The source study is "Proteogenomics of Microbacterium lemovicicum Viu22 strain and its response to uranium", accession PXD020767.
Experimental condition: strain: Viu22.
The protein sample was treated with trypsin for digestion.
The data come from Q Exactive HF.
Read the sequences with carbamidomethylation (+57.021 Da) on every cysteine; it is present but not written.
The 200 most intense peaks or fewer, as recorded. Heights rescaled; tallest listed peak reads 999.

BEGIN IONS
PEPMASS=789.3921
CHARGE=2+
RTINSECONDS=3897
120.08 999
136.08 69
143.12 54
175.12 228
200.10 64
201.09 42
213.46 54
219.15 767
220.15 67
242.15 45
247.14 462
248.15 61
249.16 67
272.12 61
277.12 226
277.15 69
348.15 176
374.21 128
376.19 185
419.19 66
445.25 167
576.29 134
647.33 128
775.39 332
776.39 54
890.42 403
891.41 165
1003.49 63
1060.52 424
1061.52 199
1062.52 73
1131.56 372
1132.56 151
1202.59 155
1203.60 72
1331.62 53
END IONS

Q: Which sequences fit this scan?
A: VFEAAGIDQAMAAQR
Confidence: 0.99

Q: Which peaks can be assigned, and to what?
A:
- 175.12: y1
- 374.21: y3
- 445.25: y4
- 576.29: y5
- 647.33: y6
- 775.39: y7
- 890.42: y8
- 1003.49: y9
- 1060.52: y10
- 1131.56: y11
- 1202.59: y12
- 1331.62: y13
- 247.14: b2
- 376.19: b3
- 219.15: a2
- 200.10: internal-QA
- 201.09: internal-EA
- 242.15: internal-AGI
- 272.12: internal-EAA
- 277.12: internal-FE
- 348.15: internal-FEA
- 419.19: internal-FEAA
- 120.08: Imm-F
- 220.15: a2 iso1
- 248.15: b2 iso1
- 776.39: y7 iso1
- 891.41: y8 iso1
- 1132.56: y11 iso1
- 1203.60: y12 iso1